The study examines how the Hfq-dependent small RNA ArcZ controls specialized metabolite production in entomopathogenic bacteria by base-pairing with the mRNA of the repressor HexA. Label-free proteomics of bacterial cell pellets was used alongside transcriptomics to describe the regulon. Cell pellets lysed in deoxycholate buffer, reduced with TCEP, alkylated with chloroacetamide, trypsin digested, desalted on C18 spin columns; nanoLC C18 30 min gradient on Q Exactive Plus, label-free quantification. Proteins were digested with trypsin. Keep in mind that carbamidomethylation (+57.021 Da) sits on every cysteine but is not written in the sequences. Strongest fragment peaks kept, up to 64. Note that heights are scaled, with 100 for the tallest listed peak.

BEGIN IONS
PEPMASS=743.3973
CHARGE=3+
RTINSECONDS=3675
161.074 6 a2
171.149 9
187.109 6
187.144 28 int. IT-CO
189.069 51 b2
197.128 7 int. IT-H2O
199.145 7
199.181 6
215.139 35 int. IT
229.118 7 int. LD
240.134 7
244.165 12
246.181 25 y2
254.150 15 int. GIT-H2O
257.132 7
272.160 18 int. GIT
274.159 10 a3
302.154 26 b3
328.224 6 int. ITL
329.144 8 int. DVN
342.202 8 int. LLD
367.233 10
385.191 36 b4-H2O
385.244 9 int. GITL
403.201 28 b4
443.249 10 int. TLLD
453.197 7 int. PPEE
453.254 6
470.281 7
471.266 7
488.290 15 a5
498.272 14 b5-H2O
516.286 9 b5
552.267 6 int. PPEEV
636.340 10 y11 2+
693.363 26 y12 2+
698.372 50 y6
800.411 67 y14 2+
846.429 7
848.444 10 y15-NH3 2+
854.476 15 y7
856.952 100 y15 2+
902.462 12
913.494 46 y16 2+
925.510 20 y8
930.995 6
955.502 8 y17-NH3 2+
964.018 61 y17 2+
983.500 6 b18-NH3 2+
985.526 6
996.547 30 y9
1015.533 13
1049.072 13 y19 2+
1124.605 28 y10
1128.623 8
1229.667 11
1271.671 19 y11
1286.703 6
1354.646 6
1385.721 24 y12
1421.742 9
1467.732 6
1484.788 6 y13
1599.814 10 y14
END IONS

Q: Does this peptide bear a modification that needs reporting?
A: Negative.

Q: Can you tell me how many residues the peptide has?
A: Number of residues: 20.

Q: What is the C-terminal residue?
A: Lysine, written K.

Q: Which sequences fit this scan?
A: MGITLLDVNFQAARPPEEVK [near certain, 99%]